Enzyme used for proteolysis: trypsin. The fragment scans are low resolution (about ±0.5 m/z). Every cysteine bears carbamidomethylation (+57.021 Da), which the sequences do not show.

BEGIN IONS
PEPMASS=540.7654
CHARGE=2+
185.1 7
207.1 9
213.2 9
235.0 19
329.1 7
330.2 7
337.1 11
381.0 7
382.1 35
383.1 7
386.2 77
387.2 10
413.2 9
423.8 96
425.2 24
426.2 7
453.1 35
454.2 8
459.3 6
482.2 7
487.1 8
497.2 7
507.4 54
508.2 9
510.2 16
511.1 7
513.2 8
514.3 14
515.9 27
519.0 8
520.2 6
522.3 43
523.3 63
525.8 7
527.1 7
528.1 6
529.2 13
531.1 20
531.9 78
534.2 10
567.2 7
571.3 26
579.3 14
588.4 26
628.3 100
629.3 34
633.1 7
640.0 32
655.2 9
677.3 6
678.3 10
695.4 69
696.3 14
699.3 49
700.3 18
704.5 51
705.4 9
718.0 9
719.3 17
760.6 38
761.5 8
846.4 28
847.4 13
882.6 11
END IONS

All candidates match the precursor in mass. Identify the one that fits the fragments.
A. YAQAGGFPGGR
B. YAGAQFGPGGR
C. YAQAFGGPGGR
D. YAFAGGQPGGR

Answer: D

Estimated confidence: 0.99
What each peak is: 628.3 (y7+); 423.8 (y9++); 531.9 (parent-H2O++); 386.2 (y4+); 695.4 (b7+); 699.3 (y8+); 453.1 (b4+); 382.1 (b3+); 629.3 (y7+ isotope); 846.4 (y9+); 571.3 (y6+); 425.2 (a4+); 235.0 (b2+); 700.3 (y8+ isotope); 510.2 (b5+); 696.3 (b7+ isotope); 514.3 (y5+); 847.4 (y9+ isotope); 678.3 (b7-NH3+); 387.2 (y4+ isotope); 207.1 (a2+); 454.2 (b4+ isotope); 497.2 (y5-NH3+); 567.2 (b6+); 383.1 (b3+ isotope); 482.2 (a5+); 511.1 (b5+ isotope); 459.3 (y10++); 677.3 (b7-H2O+)